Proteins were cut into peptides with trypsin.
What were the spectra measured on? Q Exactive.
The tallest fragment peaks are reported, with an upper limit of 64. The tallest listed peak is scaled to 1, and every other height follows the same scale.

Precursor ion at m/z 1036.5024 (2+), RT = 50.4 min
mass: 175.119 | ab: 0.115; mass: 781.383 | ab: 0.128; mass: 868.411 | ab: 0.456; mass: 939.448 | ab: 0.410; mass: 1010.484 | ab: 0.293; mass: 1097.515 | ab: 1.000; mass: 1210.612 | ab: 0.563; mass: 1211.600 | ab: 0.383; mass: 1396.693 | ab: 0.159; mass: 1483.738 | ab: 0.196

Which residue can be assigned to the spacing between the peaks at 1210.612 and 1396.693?
Peak-to-peak difference 186.081; matches tryptophan (W), residue mass 186.079.

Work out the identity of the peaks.
175.119 [y1] | 781.383 [y6] | 868.411 [y7] | 939.448 [y8] | 1010.484 [y9] | 1097.515 [y10] | 1210.612 [y11] | 1396.693 [y12] | 1483.738 [y13]

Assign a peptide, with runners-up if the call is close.
ASLTTDSWLSAASFQETTR (99%)

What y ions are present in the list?
y1, y6, y7, y8, y9, y10, y11, y12 and y13.

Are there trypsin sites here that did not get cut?
No missed cleavages.

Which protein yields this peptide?
DNA-directed RNA polymerase subunit beta' (rpoC, A0A9R0U633), residues 1198 to 1216.

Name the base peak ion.
Peak m/z 1097.515 -> y10: the last 10 residues (SAASFQETTR), charge 1+.